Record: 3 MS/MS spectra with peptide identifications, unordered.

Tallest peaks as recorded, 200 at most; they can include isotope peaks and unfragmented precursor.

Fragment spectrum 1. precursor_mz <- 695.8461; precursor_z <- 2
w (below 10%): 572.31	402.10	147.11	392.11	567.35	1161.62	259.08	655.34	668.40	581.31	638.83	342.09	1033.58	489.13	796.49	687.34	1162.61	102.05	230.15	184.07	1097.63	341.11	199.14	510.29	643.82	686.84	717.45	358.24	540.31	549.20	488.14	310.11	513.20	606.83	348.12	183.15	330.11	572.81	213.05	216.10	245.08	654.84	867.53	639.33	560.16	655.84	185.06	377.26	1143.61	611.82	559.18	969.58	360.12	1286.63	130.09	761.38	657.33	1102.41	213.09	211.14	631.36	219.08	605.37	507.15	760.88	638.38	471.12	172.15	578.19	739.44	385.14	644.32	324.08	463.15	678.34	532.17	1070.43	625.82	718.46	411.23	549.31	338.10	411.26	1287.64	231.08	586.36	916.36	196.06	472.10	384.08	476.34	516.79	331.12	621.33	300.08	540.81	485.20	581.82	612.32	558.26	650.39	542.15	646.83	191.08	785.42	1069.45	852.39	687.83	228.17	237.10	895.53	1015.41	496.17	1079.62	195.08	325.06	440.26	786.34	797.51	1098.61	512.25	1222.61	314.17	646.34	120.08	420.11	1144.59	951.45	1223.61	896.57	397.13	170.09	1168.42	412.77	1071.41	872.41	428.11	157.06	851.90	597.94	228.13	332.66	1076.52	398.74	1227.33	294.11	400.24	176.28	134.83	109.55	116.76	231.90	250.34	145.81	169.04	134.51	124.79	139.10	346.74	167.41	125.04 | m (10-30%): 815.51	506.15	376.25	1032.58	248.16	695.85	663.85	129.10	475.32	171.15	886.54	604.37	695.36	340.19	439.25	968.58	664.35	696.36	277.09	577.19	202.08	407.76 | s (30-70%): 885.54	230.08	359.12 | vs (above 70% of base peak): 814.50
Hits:
1) NDEM[Oxidation]APIEVKTK (high)
Elemental formula: C58H99N15O22S
Share of listed intensity explained: 75%
Neutral mass: 1389.678 Da
Residues whose order the peaks leave open: none
Identified fragments:
* 147.11 = y1
* 248.16 = y2
* 376.25 = y3
* 475.32 = y4
* 604.37 = y5
* 717.45 = y6
* 814.50 = y7
* 407.76 = y7++
* 885.54 = y8
* 1032.58 = y9
* 516.79 = y9++
* 1161.62 = y10
* 581.31 = y10++
* 638.83 = y11++
* 230.08 = b2
* 359.12 = b3
* 506.15 = b4
* 577.19 = b5
* 916.36 = b8
* 129.10 = y1-H2O
* 130.09 = y1-NH3
* 230.15 = y2-H2O
* 358.24 = y3-H2O
* 586.36 = y5-H2O
* 796.49 = y7-H2O
* 867.53 = y8-H2O
* 968.58 = y9-CH4SO
* 1143.61 = y10-H2O
* 1144.59 = y10-NH3
* 549.31 = y10-CH4SO++
* 572.31 = y10-H2O++
* 606.83 = y11-CH4SO++
* 213.05 = b2-NH3
* 341.11 = b3-H2O
* 342.09 = b3-NH3
* 488.14 = b4-H2O
* 489.13 = b4-NH3
* 513.20 = b5-CH4SO
* 559.18 = b5-H2O
* 560.16 = b5-NH3
* 202.08 = a2
* 331.12 = a3
* 549.20 = a5
* 663.85 = precursor-CH4SO++
* 686.84 = precursor-H2O++
* 687.34 = precursor-NH3++
* 695.85 = precursor++
* 183.15 = int(PI-CO)
* 191.08 = int(M[Oxidation]A-CO)
* 211.14 = int(PI)
* 219.08 = int(M[Oxidation]A)
* 228.17 = int(VK)
* 245.08 = int(DE)
* 259.08 = int(EM[Oxidation]-H2O)
* 277.09 = int(EM[Oxidation])
* 330.11 = int(EM[Oxidation]A-H2O)
* 340.19 = int(PIE)
* 348.12 = int(EM[Oxidation]A)
* 392.11 = int(DEM[Oxidation])
* 411.23 = int(APIE)
* 439.25 = int(PIEV)
* 463.15 = int(DEM[Oxidation]A)
* 567.35 = int(PIEVK)
* 668.40 = int(PIEVKT)
* 102.05 = immonium E
* 360.12 = b3 isotope
* 377.26 = y3 isotope
* 440.26 = int(PIEV) isotope
* 507.15 = b4 isotope
* 572.81 = y10-H2O++ isotope
* 578.19 = b5 isotope
* 581.82 = y10++ isotope
* 605.37 = y5 isotope
* 639.33 = y11++ isotope
* 664.35 = precursor-CH4SO++ isotope
* 718.46 = y6 isotope
* 815.51 = y7 isotope
* 886.54 = y8 isotope
* 969.58 = y9-CH4SO isotope
* 1033.58 = y9 isotope

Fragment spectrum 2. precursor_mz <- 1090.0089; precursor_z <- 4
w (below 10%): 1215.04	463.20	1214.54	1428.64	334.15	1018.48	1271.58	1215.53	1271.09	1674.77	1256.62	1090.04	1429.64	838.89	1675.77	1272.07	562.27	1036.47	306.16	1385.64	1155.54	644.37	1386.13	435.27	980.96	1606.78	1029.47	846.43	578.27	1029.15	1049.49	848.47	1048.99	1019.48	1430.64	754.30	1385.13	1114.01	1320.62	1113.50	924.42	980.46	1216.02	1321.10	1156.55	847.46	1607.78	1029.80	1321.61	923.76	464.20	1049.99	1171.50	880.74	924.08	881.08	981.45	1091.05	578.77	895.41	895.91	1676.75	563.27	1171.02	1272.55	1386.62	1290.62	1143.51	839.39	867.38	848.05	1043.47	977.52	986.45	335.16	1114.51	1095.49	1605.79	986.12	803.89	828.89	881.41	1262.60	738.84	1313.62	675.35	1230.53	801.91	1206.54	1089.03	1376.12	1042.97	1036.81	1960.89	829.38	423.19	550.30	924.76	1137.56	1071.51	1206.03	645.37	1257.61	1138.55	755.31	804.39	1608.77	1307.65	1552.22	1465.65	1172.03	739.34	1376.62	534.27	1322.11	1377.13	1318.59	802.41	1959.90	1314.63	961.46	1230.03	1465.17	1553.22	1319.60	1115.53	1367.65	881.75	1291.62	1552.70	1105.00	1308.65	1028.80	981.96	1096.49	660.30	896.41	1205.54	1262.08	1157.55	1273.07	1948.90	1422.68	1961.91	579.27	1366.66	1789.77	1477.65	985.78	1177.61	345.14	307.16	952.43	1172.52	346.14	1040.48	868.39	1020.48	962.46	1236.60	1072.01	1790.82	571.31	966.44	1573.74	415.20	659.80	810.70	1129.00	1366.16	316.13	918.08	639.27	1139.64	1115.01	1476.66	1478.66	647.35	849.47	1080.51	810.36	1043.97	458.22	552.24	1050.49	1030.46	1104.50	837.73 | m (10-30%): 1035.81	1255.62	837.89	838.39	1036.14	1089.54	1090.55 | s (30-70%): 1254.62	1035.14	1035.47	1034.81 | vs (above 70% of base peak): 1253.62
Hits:
1) [Acetyl]-QAGQC[Carbamidomethyl]GNQIGAKFWEVISDEHGIDPTGTYHGDSDLQLDR (fairly high)
Elemental formula: C186H278N54O66S
Share of listed intensity explained: 52%
Neutral mass: 4356.006 Da
Residues whose order the peaks leave open: Q1-K12, G22-I23, P25-T26, G27-T28, S33-D34, L35-R39
Identified fragments:
* 644.37 = y5
* 846.43 = y7
* 961.46 = y8
* 1018.48 = y9
* 1155.54 = y10
* 578.27 = y10++
* 1318.59 = y11
* 659.80 = y11++
* 1476.66 = y13
* 738.84 = y13++
* 1674.77 = y15
* 837.89 = y15++
* 895.41 = y16++
* 1959.90 = y18
* 980.46 = y18++
* 1048.99 = y19++
* 1113.50 = y20++
* 1171.02 = y21++
* 1214.54 = y22++
* 1271.09 = y23++
* 1320.62 = y24++
* 880.74 = y24+++
* 1385.13 = y25++
* 923.76 = y25+++
* 985.78 = y26+++
* 1034.81 = y27+++
* 828.89 = y15-H2O++
* 829.38 = y15-NH3++
* 1040.48 = y19-NH3++
* 1104.50 = y20-H2O++
* 1105.00 = y20-NH3++
* 1205.54 = y22-H2O++
* 1262.08 = y23-H2O++
* 1376.12 = y25-H2O++
* 306.16 = int(FW-CO)
* 316.13 = int(WE)
* 334.15 = int(FW)
* 415.20 = int(WEV)
* 463.20 = int(FWE)
* 562.27 = int(FWEV)
* 307.16 = int(FW-CO) isotope
* 335.16 = int(FW) isotope
* 464.20 = int(FWE) isotope
* 563.27 = int(FWEV) isotope
* 578.77 = y10++ isotope
* 579.27 = y10++ 2nd isotope
* 645.37 = y5 isotope
* 739.34 = y13++ isotope
* 838.39 = y15++ isotope
* 838.89 = y15++ 2nd isotope
* 839.39 = y15++ 3rd isotope
* 881.08 = y24+++ isotope
* 881.41 = y24+++ 2nd isotope
* 895.91 = y16++ isotope
* 896.41 = y16++ 2nd isotope
* 924.08 = y25+++ isotope
* 924.42 = y25+++ 2nd isotope
* 924.76 = y25+++ 3rd isotope
* 962.46 = y8 isotope
* 980.96 = y18++ isotope
* 1019.48 = y9 isotope
* 1020.48 = y9 2nd isotope
* 1035.14 = y27+++ isotope
* 1035.47 = y27+++ 2nd isotope
* 1035.81 = y27+++ 3rd isotope
* 1049.49 = y19++ isotope
* 1049.99 = y19++ 2nd isotope
* 1050.49 = y19++ 3rd isotope
* 1114.01 = y20++ isotope
* 1114.51 = y20++ 2nd isotope
* 1115.01 = y20++ 3rd isotope
* 1156.55 = y10 isotope
* 1157.55 = y10 2nd isotope
* 1215.04 = y22++ isotope
* 1215.53 = y22++ 2nd isotope
* 1271.58 = y23++ isotope
* 1272.07 = y23++ 2nd isotope
* 1319.60 = y11 isotope
* 1376.62 = y25-H2O++ isotope
* 1377.13 = y25-H2O++ 2nd isotope
* 1385.64 = y25++ isotope
* 1386.13 = y25++ 2nd isotope
* 1675.77 = y15 isotope

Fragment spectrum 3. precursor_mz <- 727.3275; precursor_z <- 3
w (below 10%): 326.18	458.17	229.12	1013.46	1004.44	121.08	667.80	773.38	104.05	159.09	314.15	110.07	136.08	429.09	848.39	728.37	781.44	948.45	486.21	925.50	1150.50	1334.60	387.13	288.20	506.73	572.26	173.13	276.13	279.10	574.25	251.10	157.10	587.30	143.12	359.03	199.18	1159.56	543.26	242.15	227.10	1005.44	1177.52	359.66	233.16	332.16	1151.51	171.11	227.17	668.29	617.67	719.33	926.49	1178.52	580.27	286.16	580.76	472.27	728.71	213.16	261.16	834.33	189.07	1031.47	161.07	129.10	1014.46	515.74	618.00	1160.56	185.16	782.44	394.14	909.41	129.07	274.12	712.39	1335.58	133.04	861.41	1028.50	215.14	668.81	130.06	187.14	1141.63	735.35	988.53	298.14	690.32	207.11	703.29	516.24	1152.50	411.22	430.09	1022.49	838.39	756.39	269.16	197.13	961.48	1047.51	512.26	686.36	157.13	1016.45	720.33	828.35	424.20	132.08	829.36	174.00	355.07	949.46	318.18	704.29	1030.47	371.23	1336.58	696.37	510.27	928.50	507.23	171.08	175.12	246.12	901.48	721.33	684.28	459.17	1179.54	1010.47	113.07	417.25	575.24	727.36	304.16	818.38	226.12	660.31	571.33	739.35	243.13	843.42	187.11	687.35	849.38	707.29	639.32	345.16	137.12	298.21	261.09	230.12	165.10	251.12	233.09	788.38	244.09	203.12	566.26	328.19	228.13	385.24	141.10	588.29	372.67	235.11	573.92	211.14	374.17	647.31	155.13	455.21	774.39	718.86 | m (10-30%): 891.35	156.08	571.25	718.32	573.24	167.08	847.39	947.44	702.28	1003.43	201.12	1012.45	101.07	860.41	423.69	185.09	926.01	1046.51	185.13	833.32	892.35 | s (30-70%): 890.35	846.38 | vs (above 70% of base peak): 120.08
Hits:
1) C[Carbamidomethyl]PEALFQPSFLGMESC[Carbamidomethyl]GIH (high)
Elemental formula: C95H142N24O29S3
Share of listed intensity explained: 61%
Neutral mass: 2178.961 Da
Residues whose order the peaks leave open: P2-E3, P8-S9
Identified fragments:
* 156.08 = y1
* 269.16 = y2
* 326.18 = y3
* 486.21 = y4
* 573.24 = y5
* 702.28 = y6
* 833.32 = y7
* 890.35 = y8
* 1003.43 = y9
* 1150.50 = y10
* 667.80 = y12++
* 1010.47 = y18++
* 387.13 = b3
* 458.17 = b4
* 571.25 = b5
* 718.32 = b6
* 846.38 = b7
* 1030.47 = b9
* 1177.52 = b10
* 684.28 = y6-H2O
* 1012.45 = b9-H2O
* 133.04 = a1
* 690.32 = a6
* 818.38 = a7
* 143.12 = int(LG-CO)
* 157.10 = int(PS-CO)
* 157.13 = int(AL-CO)
* 161.07 = int(GM-CO)
* 167.08 = int(PS-H2O)
* 171.11 = int(LG)
* 185.09 = int(PS)
* 185.13 = int(AL)
* 189.07 = int(GM)
* 207.11 = int(SF-CO)
* 226.12 = int(QP)
* 227.10 = int(PE)
* 233.09 = int(ME-CO)
* 233.16 = int(LF-CO)
* 235.11 = int(SF)
* 261.09 = int(ME)
* 261.16 = int(LF)
* 276.13 = int(FQ)
* 298.14 = int(PEA)
* 314.15 = int(PSF-H2O)
* 318.18 = int(FLG)
* 332.16 = int(PSF)
* 411.22 = int(PEAL)
* 101.07 = immonium Q
* 104.05 = immonium M
* 110.07 = immonium H
* 120.08 = immonium F
* 121.08 = immonium F isotope
* 459.17 = b4 isotope
* 572.26 = b5 isotope
* 574.25 = y5 isotope
* 668.29 = y12++ isotope
* 703.29 = y6 isotope
* 704.29 = y6 2nd isotope
* 719.33 = b6 isotope
* 720.33 = b6 2nd isotope
* 721.33 = b6 3rd isotope
* 847.39 = b7 isotope
* 848.39 = b7 2nd isotope
* 891.35 = y8 isotope
* 892.35 = y8 2nd isotope
* 1004.44 = y9 isotope
* 1005.44 = y9 2nd isotope
* 1013.46 = b9-H2O isotope
* 1014.46 = b9-H2O 2nd isotope
* 1151.51 = y10 isotope
* 1178.52 = b10 isotope

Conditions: Biological source: Homo sapiens. The method of fragmentation was HCD.